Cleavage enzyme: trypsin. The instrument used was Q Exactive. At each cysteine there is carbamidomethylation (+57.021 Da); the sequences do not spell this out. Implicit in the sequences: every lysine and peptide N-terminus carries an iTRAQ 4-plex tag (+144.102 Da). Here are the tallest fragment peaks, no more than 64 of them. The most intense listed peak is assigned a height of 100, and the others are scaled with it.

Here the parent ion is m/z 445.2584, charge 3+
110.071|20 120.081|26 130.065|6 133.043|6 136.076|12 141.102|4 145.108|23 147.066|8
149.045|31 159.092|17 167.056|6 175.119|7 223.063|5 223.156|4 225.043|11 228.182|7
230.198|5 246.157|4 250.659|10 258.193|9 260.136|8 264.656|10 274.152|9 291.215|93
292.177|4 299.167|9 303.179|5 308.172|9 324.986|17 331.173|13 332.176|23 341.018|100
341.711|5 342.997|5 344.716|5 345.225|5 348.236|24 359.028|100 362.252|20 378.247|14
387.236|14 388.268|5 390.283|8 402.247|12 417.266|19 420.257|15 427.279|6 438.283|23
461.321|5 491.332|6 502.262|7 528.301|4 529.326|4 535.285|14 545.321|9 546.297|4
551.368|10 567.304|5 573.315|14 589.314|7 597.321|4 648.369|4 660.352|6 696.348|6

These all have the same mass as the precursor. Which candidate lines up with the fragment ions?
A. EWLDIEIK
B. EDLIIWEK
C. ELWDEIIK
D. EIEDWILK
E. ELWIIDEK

Answer: E
b and y ion matches: 3 for A, 4 for B, 4 for C, 3 for D and 7 for E.

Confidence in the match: very high
Identified fragments:
tag ion: 145.108
imm W: 159.092
a1: 246.157
b1: 274.152
y1: 291.215
b2: 387.236
y2-H2O: 402.247
y2: 420.257
y3: 535.285
a3: 545.321
b3: 573.315
y4: 648.369